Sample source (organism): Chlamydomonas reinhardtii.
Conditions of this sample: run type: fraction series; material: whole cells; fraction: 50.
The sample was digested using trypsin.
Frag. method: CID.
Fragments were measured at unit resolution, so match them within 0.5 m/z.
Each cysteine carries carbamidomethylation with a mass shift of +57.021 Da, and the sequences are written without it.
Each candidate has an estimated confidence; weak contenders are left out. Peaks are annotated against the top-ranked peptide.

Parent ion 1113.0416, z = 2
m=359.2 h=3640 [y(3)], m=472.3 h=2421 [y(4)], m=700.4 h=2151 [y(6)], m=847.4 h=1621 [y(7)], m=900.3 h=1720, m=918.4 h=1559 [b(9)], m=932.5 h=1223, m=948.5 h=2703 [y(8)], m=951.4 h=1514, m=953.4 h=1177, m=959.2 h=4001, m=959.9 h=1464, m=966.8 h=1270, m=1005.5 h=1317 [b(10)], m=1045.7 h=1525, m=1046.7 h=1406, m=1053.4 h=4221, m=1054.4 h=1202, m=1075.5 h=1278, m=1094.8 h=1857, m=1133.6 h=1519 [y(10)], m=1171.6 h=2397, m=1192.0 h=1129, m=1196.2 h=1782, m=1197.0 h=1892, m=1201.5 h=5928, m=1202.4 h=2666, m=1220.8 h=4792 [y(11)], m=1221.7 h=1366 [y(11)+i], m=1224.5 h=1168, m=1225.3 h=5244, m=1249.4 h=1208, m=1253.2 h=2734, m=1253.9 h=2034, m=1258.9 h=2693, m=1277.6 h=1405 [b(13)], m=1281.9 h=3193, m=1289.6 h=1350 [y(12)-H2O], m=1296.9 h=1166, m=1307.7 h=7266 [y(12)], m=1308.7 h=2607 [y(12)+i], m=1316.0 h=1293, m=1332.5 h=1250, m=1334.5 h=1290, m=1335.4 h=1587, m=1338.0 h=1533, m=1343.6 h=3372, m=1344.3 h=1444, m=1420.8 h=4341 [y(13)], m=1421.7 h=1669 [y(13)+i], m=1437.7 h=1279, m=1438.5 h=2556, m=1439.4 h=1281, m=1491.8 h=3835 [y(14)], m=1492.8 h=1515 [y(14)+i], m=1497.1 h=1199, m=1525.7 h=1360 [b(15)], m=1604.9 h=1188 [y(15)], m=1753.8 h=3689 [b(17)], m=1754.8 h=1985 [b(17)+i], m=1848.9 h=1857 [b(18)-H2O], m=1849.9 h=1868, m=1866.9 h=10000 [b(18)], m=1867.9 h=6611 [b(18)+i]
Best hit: DGEDGFLALSSNATFEVIPSR (0.99)
Molecular formula: C97H149N25O35
Error: +1.7 ppm
Backbone bonds with an ion: 11 of 20
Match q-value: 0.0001
Protein match: Protein transport protein SEC23 (CHLRE_03g180850v5, A8JH39)
Order taken from the database: D1-F6, N12-A13, E16-V17, P19-R21